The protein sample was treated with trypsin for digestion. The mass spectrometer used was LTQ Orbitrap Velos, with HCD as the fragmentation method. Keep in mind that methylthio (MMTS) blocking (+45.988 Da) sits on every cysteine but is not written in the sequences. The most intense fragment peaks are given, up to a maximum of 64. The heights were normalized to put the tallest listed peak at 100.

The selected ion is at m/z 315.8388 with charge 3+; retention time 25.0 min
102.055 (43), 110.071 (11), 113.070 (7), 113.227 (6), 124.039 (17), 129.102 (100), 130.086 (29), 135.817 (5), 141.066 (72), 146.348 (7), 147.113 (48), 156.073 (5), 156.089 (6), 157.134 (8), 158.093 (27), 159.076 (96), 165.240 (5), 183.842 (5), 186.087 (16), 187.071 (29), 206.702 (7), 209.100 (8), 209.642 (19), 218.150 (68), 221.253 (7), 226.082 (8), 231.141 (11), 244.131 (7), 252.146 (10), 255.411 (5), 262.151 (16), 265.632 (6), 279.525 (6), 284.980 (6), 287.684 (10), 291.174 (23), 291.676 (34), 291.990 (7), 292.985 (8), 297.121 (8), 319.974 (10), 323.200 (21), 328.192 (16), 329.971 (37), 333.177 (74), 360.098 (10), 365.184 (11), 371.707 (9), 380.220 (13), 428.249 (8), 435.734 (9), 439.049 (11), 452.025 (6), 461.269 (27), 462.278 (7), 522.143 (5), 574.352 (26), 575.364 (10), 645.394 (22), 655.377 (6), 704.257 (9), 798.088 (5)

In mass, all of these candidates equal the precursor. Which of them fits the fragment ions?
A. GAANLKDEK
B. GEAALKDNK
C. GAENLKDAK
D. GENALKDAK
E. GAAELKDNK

Answer: D

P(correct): 0.99
Annotation: {"Imm-E": 102.055, "y1-H2O": 129.102, "y1-NH3": 130.086, "y1": 147.113, "internal NA-CO": 158.093, "a2": 159.076, "internal NA": 186.087, "b2": 187.071, "y2": 218.150, "y4(2+)": 231.141, "internal KD": 244.131, "y5(2+)": 287.684, "y6(2+)": 323.200, "y3": 333.177, "y7-NH3(2+)": 371.707, "y7(2+)": 380.220, "internal ALKD": 428.249, "y8-H2O(2+)": 435.734, "y4": 461.269, "y5": 574.352, "y6": 645.394}